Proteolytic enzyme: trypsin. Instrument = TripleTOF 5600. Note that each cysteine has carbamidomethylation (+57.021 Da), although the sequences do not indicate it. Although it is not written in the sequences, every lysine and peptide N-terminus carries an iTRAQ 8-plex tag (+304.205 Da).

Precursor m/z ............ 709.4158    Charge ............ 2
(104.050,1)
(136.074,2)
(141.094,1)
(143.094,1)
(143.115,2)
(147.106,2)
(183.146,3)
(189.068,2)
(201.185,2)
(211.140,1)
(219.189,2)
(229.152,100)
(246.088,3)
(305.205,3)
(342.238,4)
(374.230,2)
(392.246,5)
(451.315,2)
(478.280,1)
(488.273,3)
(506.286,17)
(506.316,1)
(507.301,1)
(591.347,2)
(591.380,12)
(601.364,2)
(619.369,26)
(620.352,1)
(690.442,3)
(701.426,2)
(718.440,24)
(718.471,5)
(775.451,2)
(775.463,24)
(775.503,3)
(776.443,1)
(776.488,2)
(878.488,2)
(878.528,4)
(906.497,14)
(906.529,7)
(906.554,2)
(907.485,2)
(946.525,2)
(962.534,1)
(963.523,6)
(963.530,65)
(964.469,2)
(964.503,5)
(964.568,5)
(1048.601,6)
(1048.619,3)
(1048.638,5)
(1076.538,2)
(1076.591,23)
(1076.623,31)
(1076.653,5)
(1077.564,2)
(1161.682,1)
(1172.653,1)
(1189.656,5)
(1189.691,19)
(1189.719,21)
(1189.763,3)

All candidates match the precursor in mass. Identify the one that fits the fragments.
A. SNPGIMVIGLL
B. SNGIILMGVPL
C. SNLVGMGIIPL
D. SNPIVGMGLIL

Option C: SNLVGMGIIPL.

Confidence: high
Fragment ions: 229.152 y2; 342.238 y3; 392.246 b1; 506.286 b2; 619.369 b3; 718.440 b4; 775.463 b5; 906.497 b6; 963.523 b7; 1076.623 b8; 1189.691 b9; 488.273 b2-H2O; 601.364 b3-H2O; 1172.653 b9-NH3; 591.380 a3; 690.442 a4; 189.068 internal GM; 246.088 internal GMG; 104.050 imm M